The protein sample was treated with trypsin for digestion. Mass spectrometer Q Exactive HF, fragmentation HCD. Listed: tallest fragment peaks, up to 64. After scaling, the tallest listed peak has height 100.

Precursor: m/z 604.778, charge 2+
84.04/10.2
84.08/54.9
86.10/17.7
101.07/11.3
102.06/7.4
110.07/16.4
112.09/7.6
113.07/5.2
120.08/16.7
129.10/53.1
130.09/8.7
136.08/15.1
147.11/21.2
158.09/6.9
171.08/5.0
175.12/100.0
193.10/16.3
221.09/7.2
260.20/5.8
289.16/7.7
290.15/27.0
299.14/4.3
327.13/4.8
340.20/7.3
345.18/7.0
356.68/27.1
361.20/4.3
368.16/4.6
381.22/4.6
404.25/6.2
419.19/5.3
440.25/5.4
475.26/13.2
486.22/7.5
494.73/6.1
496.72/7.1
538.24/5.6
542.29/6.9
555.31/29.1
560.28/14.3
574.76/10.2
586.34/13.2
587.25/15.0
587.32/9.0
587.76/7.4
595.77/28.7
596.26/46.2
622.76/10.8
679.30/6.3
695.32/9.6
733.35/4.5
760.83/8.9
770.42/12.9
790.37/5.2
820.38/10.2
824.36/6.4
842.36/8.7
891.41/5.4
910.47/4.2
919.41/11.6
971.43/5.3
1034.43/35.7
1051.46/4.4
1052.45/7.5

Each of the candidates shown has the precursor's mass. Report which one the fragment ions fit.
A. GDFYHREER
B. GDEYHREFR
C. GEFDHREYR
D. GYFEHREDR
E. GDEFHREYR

Which one? D, GYFEHREDR.

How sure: firm
Fragment assignments: Imm-E-H2O at 84.04, Imm-E at 102.06, Imm-H at 110.07, Imm-R-NH3 at 112.09, Imm-F at 120.08, Imm-Y at 136.08, y1-NH3 at 158.09, y1 at 175.12, a2 at 193.10, b2 at 221.09, y2 at 290.15, y5^2 at 356.68, b3 at 368.16, y3 at 419.19, y7-NH3^2 at 486.22, y7^2 at 494.73, internal HRED at 538.24, precursor-H2O^2 at 595.77, precursor-NH3^2 at 596.26, y5-NH3 at 695.32, b6 at 790.37, y6-NH3 at 824.36, a7 at 891.41, b7 at 919.41, y7-NH3 at 971.43, b8 at 1034.43